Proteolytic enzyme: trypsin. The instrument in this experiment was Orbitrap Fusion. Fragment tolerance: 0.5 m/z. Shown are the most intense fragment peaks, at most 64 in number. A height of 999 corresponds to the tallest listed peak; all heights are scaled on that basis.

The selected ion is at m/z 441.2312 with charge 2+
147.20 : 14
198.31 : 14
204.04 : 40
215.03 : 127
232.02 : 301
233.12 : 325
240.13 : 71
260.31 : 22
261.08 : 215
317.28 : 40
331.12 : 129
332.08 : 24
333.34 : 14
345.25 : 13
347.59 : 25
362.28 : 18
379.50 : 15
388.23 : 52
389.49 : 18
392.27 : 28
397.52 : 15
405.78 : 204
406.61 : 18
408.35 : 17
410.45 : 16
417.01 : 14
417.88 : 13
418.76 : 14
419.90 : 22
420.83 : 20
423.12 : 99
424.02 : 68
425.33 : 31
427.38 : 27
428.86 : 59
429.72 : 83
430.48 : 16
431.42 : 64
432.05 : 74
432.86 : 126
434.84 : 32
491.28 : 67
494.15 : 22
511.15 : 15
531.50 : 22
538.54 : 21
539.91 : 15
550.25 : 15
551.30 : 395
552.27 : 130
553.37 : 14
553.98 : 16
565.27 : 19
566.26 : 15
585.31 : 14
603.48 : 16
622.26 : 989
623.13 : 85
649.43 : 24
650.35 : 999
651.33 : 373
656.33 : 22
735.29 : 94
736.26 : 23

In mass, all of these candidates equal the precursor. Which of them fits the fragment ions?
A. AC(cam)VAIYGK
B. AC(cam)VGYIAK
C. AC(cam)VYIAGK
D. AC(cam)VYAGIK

D.

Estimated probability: 0.99
Ion assignments:
204.04: a2
215.03: b2-NH3
232.02: b2
260.31: y2
317.28: y3
331.12: b3
388.23: y4
405.78: y7²⁺
494.15: b4
551.30: y5
552.27: y5 isotope
622.26: b6
623.13: b6 isotope
650.35: y6
651.33: y6 isotope
735.29: b7
736.26: b7 isotope